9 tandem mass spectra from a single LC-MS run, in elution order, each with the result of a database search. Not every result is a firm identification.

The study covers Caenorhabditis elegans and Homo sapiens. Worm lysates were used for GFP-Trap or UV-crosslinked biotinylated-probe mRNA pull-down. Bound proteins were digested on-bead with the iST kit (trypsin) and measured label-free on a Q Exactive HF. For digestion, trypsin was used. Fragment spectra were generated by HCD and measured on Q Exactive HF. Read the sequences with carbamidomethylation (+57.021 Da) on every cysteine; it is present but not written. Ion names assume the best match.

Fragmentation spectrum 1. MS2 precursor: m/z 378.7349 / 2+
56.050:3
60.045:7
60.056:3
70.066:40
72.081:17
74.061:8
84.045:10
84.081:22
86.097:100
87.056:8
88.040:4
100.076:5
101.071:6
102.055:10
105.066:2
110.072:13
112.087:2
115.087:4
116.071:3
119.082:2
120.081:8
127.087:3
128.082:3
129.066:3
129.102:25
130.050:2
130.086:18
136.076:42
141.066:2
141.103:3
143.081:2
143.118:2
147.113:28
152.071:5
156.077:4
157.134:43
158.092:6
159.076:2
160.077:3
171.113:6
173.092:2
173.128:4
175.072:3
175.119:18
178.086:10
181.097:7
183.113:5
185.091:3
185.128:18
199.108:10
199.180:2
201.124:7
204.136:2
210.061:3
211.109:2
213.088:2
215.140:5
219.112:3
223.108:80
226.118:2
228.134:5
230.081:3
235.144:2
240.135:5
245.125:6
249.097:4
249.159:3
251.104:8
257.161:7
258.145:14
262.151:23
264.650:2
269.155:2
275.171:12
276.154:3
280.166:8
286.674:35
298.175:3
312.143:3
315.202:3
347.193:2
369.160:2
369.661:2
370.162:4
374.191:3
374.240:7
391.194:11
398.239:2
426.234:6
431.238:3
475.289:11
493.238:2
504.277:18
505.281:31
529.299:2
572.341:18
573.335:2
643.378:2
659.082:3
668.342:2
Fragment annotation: 147.113 (y1 +K) | 275.171 (y2 +Q) | 374.240 (y3 +V) | 475.289 (y4 +T) | 572.341 (y5 +P) | 286.674 (y5++) | 643.378 (y6 +A) | 185.128 (b2 +LA) | 129.102 (y1-H2O) | 130.086 (y1-NH3) | 257.161 (y2-H2O) | 258.145 (y2-NH3) | 157.134 (a2) | 280.166 (internal PTV-H2O) | 298.175 (internal PTV) | 426.234 (internal PTVQ) | 70.066 (imm P) | 72.081 (imm V) | 74.061 (imm T) | 84.045 (imm Q-NH3) | 84.081 (imm K-NH3) | 86.097 (imm L/I) | 101.071 (imm Q)
Top hit: LAPTVQK - 95%
Modifications: none

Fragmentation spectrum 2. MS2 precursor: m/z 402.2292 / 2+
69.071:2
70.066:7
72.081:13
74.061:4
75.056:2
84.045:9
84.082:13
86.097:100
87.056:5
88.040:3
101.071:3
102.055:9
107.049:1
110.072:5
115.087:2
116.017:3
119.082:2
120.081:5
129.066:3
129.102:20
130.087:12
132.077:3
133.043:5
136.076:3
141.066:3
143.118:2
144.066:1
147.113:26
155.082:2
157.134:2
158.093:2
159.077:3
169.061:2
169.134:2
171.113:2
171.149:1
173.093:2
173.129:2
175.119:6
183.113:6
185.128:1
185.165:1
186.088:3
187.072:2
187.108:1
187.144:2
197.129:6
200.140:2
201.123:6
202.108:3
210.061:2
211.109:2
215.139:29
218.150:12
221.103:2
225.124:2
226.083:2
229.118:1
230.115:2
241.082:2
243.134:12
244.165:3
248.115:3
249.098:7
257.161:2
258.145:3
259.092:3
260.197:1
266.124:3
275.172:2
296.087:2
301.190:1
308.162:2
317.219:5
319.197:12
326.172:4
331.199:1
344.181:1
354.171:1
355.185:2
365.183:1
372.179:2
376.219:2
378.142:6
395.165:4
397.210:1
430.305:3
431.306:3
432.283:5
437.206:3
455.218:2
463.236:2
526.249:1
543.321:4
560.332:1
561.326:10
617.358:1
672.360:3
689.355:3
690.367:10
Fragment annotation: 147.113 (y1 +K) | 218.150 (y2 +A) | 319.197 (y3 +T) | 432.283 (y4 +L) | 561.326 (y5 +E) | 690.367 (y6 +E) | 243.134 (b2 +LE) | 372.179 (b3 +E) | 129.102 (y1-H2O) | 130.087 (y1-NH3) | 200.140 (y2-H2O) | 201.123 (y2-NH3) | 301.190 (y3-H2O) | 672.360 (y6-H2O) | 225.124 (b2-H2O) | 215.139 (a2) | 344.181 (a3) | 155.082 (internal TA-H2O) | 173.093 (internal TA) | 241.082 (internal EE-H2O) | 259.092 (internal EE) | 74.061 (imm T) | 84.045 (imm E-H2O) | 84.082 (imm K-NH3) | 86.097 (imm L/I) | 102.055 (imm E)
Top hit: LEELTAK - 90%
Modifications: none

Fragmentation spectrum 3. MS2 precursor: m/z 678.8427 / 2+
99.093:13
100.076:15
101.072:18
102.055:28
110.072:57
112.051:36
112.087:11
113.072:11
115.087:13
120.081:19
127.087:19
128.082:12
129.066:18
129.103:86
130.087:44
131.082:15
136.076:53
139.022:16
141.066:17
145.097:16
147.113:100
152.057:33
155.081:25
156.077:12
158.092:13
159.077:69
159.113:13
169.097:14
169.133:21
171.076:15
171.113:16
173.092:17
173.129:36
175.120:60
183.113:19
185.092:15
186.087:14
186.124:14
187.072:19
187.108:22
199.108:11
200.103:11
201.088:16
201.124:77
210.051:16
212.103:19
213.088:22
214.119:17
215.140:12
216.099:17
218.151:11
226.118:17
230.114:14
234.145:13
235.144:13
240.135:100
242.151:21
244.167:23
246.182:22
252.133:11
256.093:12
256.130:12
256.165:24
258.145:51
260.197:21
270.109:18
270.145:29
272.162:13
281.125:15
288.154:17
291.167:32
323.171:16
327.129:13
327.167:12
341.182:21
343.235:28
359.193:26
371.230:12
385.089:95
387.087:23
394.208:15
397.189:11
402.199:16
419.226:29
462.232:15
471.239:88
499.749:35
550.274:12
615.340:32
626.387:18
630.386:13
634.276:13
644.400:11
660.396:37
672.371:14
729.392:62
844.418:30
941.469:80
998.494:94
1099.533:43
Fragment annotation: none made
Top hit: none found

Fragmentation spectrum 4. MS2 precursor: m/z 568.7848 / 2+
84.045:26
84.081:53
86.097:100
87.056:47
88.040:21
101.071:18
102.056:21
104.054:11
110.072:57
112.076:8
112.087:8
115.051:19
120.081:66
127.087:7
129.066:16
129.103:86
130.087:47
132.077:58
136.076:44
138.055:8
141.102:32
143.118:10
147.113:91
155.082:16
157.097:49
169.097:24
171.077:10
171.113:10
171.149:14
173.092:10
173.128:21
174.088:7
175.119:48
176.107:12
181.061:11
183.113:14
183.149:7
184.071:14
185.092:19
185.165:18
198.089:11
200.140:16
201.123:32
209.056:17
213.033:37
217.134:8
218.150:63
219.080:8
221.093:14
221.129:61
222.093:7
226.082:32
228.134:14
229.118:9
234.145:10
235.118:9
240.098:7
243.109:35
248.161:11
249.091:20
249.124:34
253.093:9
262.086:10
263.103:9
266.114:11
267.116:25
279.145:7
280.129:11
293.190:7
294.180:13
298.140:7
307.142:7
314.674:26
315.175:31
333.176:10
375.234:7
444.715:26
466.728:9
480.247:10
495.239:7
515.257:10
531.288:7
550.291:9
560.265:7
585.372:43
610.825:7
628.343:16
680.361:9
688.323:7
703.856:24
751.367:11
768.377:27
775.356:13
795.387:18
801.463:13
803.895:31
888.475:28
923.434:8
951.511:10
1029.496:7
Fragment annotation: none made
Top hit: not identified

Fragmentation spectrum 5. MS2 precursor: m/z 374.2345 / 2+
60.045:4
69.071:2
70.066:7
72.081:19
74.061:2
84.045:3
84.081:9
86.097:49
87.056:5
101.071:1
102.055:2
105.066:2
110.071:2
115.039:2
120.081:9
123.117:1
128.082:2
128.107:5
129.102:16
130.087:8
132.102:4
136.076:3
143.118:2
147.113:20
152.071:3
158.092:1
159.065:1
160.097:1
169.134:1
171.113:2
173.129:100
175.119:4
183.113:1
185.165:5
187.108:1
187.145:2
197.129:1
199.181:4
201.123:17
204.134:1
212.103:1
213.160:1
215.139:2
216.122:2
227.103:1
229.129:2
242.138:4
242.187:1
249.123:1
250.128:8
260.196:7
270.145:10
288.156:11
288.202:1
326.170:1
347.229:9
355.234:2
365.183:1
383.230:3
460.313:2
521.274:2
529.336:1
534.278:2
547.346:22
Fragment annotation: 147.113 (y1 +K) | 260.196 (y2 +I) | 347.229 (y3 +S) | 460.313 (y4 +L) | 547.346 (y5 +S) | 201.123 (b2 +SI) | 288.156 (b3 +S) | 129.102 (y1-H2O) | 130.087 (y1-NH3) | 242.187 (y2-H2O) | 529.336 (y5-H2O) | 183.113 (b2-H2O) | 270.145 (b3-H2O) | 383.230 (b4-H2O) | 60.045 (a1) | 173.129 (a2) | 84.081 (imm K-NH3) | 86.097 (imm L/I)
Top hit: SISLSIK - 35% / SLSLSLK - 35% / SLSLLSK - 15%

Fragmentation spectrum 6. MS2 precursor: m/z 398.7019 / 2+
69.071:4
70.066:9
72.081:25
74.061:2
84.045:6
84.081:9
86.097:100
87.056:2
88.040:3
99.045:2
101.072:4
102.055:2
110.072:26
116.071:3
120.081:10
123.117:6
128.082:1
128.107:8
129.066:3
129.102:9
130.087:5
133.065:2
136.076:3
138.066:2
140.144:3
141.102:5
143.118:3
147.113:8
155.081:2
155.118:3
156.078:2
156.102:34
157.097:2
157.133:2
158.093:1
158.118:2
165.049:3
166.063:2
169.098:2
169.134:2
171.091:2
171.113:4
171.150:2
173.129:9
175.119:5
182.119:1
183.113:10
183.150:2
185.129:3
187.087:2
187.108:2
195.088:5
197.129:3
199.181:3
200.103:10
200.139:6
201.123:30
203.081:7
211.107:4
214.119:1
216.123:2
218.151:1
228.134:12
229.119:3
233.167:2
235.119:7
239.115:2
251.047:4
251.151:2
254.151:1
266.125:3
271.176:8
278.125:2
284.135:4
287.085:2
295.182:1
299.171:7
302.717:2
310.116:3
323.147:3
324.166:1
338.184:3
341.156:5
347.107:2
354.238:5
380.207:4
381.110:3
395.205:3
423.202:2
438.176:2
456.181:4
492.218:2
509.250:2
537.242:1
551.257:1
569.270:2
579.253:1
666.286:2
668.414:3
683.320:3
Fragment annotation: 175.119 (y1 +R) | 338.184 (y2 +Y) | 395.205 (y3 +G) | 569.270 (y5 +SS) | 683.320 (y6 +N) | 228.134 (b2 +LN) | 158.093 (y1-NH3) | 551.257 (y5-H2O) | 666.286 (y6-NH3) | 211.107 (b2-NH3) | 200.139 (a2) | 86.097 (imm L/I) | 87.056 (imm N) | 136.076 (imm Y)
Top hit: LNSSGYR - 30% / INSSGYR - 30%

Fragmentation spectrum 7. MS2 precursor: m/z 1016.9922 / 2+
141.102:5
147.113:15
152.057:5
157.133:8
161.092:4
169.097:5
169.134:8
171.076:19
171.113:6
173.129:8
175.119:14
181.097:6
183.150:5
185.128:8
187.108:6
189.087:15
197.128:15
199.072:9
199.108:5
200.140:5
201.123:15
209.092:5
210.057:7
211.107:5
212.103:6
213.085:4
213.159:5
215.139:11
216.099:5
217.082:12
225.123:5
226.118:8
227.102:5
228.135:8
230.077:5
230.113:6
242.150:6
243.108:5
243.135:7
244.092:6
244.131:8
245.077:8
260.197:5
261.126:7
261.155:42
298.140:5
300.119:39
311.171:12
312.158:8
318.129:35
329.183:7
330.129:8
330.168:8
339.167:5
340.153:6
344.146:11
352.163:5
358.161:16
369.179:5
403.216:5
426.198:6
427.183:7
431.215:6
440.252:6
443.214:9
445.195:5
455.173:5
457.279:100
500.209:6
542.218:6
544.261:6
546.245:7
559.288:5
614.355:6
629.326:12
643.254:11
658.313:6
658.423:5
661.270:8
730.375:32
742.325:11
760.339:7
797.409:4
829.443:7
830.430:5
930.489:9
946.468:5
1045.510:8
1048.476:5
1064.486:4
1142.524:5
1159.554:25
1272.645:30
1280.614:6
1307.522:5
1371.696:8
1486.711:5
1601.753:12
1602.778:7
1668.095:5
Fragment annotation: none made
Top hit: unidentified

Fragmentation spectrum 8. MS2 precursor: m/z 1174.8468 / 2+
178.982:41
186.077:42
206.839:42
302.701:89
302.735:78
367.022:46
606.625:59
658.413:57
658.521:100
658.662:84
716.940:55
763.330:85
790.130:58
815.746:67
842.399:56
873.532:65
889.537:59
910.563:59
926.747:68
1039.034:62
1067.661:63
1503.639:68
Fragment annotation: none made
Top hit: no confident match

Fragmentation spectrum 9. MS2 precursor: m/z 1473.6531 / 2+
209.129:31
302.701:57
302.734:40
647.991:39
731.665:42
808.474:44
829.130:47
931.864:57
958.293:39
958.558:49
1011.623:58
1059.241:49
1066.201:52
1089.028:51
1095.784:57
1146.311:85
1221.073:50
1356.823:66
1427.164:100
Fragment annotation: 808.474 (y7)
Top hit: QCNVENSNAM(ox)QSPEETSTDALRSFSK - 60%